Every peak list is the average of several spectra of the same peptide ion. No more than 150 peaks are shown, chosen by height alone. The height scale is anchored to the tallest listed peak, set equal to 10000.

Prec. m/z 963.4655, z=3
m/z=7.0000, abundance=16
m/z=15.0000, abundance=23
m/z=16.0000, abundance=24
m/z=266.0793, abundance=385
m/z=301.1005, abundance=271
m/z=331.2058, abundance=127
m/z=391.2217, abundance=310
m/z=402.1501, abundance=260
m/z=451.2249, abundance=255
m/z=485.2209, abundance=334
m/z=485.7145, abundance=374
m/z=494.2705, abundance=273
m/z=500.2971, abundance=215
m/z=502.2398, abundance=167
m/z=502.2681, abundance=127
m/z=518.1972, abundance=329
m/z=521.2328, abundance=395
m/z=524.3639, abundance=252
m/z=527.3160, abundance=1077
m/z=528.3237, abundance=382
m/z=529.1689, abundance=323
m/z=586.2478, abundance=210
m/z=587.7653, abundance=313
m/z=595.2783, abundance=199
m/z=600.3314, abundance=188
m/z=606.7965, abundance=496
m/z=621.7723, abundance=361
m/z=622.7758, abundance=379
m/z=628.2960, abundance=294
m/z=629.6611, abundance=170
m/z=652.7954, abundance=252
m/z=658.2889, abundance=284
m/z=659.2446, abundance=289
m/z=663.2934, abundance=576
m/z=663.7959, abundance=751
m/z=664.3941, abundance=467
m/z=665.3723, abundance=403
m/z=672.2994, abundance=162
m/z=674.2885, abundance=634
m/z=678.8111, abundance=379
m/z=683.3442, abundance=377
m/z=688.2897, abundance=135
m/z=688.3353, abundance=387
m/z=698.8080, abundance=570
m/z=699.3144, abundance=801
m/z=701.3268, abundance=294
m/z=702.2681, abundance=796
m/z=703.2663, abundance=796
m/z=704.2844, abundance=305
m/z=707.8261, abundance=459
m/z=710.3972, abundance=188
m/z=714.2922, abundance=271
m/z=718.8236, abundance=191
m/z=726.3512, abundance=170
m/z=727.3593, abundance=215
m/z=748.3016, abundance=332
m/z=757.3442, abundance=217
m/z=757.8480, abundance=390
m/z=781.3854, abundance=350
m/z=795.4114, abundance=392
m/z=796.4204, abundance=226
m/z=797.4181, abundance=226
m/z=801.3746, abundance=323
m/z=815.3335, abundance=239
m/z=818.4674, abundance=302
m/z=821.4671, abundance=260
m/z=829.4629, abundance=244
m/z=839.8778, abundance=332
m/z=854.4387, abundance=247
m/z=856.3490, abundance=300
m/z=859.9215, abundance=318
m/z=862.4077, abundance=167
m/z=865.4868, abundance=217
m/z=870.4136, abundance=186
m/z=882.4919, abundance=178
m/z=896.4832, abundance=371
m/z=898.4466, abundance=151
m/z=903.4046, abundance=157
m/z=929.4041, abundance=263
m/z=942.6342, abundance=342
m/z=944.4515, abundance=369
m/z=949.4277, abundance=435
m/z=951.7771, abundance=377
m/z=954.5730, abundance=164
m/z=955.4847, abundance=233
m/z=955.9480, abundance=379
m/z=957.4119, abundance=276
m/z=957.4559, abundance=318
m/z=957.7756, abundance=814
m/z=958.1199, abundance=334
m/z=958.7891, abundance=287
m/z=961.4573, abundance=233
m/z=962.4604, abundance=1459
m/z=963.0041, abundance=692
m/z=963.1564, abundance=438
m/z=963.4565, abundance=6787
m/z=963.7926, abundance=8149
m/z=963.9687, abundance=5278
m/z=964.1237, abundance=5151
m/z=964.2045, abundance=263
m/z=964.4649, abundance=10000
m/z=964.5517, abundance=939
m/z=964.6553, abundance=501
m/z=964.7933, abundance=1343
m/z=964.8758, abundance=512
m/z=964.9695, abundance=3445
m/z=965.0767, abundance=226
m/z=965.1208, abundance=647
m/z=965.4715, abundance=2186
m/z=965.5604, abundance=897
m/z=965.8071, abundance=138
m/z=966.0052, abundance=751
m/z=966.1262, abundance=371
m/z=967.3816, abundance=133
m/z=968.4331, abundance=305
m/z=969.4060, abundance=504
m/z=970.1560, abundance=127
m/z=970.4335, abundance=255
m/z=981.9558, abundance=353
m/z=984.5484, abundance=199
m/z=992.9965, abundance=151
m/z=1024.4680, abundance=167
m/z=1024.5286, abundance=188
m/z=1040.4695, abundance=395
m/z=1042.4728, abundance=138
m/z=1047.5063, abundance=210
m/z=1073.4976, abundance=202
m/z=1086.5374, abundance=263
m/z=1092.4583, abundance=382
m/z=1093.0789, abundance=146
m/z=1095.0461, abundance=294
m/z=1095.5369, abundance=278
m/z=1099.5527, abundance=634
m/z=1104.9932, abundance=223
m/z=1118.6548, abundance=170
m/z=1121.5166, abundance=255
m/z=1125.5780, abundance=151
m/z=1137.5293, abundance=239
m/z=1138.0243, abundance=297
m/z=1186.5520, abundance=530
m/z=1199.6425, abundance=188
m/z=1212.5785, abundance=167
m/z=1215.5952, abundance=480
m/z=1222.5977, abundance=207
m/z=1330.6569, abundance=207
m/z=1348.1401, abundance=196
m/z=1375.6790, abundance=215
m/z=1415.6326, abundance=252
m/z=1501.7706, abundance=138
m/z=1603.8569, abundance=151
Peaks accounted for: y3 331.2058 | b9(2+) 485.2209 | b9(2+) 13C 485.7145 | y5 527.3160 | y5 13C 528.3237 | b11(2+) 586.2478 | y11(2+) 606.7965 | b12(2+) 621.7723 | b13-18(2+) 663.2934 | b13-17(2+) 663.7959 | y6 664.3941 | b13(2+) 672.2994 | a6 674.2885 | y12(2+) 688.3353 | b14-18(2+) 698.8080 | b14-17(2+) 699.3144 | b6 702.2681 | b14(2+) 707.8261 | b15(2+) 757.3442 | b15(2+) 13C 757.8480 | y7 795.4114 | y7 13C 796.4204 | y7 13C2 797.4181 | b8 856.3490 | y8 896.4832 | precursor-18(3+) 957.4559 | precursor-17(3+) 957.7756 | precursor-17(3+) 13C 958.1199 | precursor(3+) 963.4565 | precursor(3+) 13C 963.7926 | precursor(3+) 13C2 964.1237 | precursor(3+) 13C3 964.4649 | b9 969.4060 | y9 1024.5286 | b10 1040.4695 | b20(2+) 1047.5063 | y10 1125.5780 | y11 1212.5785 | y12 1375.6790
Potential peptides:
#1 HGTNEYPGIAMATAVYSTQTMHPVVGR [99%]
Molecular formula: C125H194N36O39S2
Theoretical neutral mass: 2887.3745 Da
Cleavages seen: 17 of 26

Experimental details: The sample was obtained from Zea mays. Fragmentation mode: CID.